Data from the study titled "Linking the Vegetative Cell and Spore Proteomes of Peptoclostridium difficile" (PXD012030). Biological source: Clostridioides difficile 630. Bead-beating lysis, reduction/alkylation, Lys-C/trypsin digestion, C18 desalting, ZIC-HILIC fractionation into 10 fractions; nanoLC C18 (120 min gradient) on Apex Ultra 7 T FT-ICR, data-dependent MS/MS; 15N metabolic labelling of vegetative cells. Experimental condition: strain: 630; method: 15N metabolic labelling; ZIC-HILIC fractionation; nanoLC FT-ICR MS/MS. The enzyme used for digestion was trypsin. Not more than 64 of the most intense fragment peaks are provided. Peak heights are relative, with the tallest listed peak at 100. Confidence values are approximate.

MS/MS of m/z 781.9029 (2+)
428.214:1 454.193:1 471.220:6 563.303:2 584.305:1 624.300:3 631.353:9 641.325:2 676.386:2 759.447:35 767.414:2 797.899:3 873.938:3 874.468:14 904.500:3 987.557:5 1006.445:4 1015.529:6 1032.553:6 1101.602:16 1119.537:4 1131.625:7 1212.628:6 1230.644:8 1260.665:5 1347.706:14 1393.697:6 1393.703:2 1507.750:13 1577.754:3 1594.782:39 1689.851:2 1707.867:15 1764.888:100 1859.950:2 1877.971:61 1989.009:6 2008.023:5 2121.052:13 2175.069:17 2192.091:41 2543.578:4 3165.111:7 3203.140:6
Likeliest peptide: TNSEVQDIISSIEK (strong, 90%)
Modified residues: none | Formula: C65H111N17O27 | Mass error: +4.9 ppm | Protein: Peptidase, M16 family (CD630_26610, Q182Z5) | Observed mass: 1561.791 Da | Order not fixed by the main ion series: T1-N2, D7-I8, S10-K14
Labelled peaks: 563.303 y5 | 676.386 y6 | 904.500 y8 | 1015.529 y9-NH3 | 1032.553 y9 | 1131.625 y10 | 1260.665 y11 | 1347.706 y12